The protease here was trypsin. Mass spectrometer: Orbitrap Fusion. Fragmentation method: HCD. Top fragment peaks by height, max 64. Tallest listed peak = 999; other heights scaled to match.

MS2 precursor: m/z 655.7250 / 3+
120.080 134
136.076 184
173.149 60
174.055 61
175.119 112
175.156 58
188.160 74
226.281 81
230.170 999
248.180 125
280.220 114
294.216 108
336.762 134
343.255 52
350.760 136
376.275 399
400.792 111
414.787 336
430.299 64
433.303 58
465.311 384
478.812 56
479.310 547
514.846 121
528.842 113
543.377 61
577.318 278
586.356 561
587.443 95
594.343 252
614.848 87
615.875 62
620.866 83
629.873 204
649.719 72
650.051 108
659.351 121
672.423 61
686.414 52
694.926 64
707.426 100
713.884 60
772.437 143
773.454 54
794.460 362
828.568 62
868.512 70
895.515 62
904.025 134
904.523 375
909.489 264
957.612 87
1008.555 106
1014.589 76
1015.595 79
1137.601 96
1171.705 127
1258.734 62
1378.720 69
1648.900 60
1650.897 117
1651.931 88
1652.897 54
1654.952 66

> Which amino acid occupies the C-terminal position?
The residue is lysine (K).

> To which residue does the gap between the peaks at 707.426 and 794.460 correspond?
Between the peaks lies a gap of 87.034, matching serine (S), for which the residue mass is 87.032.

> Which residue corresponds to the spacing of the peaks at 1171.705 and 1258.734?
The spacing comes out at 87.029. That corresponds to serine (S), residue mass 87.032.

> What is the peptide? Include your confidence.
[TMT6plex]-K[TMT6plex]LQEVDSLW[Dioxidation]K[TMT6plex], 90%

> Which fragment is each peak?
whole tag at 230.170, b6++ at 586.356, b4++ at 479.310, y1 at 376.275, y4 at 794.460, b3++ at 414.787, y2-NH3 at 577.318, y5 at 909.489, y2 at 594.343, b7++ at 629.873, b2++ at 350.760, b6 at 1171.705, b5++ at 528.842, b1++ at 294.216, precursor-NH3+++ at 650.051, y6 at 1008.555, y3 at 707.426, y7 at 1137.601, b4 at 957.612, b7-H2O++ at 620.866, precursor-H2O+++ at 649.719, b3 at 828.568, b7 at 1258.734, b8++ at 686.414

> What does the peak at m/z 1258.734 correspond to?
The ion b7 gives the peak at m/z 1258.734; it corresponds to the first 7 residues (KLQEVDS), charge 1+.

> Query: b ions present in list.
b1, b2, b3, b4, b5, b6, b7 and b8.

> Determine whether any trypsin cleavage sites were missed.
Missed cleavages: 1; C-terminal to K1.